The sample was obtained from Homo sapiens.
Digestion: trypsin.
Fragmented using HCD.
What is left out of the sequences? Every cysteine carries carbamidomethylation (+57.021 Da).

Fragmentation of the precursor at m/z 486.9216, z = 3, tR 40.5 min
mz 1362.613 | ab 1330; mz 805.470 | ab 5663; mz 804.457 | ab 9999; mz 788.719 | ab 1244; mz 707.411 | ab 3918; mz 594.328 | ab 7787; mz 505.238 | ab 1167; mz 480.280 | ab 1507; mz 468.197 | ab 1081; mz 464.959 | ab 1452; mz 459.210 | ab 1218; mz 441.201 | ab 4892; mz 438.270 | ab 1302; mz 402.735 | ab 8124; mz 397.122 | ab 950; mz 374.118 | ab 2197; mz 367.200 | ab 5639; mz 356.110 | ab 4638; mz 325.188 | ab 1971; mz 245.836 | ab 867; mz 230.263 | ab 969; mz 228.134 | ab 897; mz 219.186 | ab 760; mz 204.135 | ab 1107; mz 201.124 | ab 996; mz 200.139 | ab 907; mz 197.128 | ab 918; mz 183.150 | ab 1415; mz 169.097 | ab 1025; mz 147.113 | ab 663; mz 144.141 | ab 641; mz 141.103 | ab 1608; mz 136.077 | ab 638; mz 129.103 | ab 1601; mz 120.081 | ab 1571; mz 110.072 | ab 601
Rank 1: EEDIPAPLNLYGK (confidence 0.99)
Mods: none | Chemical formula: C66H103N15O22 | Theoretical neutral mass: 1457.7402 Da | Precursor mass error: +1.9 ppm | Intensity explained: 67% | Protein match: Methionine adenosyltransferase 2 subunit beta (MAT2B, Q9NZL9) | Position in protein: 149-161 | Taxon: Homo sapiens | Neutral mass: 1457.743 Da | Residues the ladder does not order: E1-D3, I4-A6
Peaks accounted for: 129.103 is y1-H2O | 136.077 is Imm-Y | 141.103 is internal PA-CO | 147.113 is y1 | 169.097 is internal PA | 200.139 is internal LN-CO | 204.135 is y2 | 228.134 is internal LN | 325.188 is internal PLN | 356.110 is b3-H2O | 367.200 is y3 | 374.118 is b3 | 402.735 is y7^2 | 438.270 is internal PLNL | 480.280 is y4 | 594.328 is y5 | 707.411 is y6 | 804.457 is y7